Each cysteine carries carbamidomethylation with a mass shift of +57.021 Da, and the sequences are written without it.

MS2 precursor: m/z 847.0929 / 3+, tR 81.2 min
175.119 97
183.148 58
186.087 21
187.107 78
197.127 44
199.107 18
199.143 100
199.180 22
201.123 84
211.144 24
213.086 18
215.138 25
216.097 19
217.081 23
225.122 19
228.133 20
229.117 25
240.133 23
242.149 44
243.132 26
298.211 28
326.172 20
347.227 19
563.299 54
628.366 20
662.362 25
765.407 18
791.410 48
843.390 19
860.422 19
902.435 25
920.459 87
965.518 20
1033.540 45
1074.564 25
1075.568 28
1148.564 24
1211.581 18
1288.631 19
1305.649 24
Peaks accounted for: y_3 +SLK 347.227; y_5 +TD 563.299; y_6 +V 662.362; y_7 +E 791.410; y_8 +E 920.459; y_9 +L 1033.540; y_12 +GNT 1305.649; b_2 +VV 199.143; b_3 +V 298.211; y_8-18 902.435; y_12-17 1288.631; y_23-18^2 1211.581
Proposed peptide: VVVTGM[Oxidation]GITSCLGNTLEEVTDSLK [high, 90%]
Modifications: oxidation on M6; Molecular formula: C106H183N27O40S2; Calculated mass: 2538.2557 Da; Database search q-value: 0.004; From protein: Nodulation protein E (PTTT1_LOCUS35120, A0A8J9SRF5); Order taken from the database: T4-L12, G13-T15, T20-D21, S22-K24

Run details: In terms of species, the sample is from Phaeodactylum tricornutum. Sample details: material: cells. Enzyme: trypsin. Instrument for these spectra: Q Exactive Plus.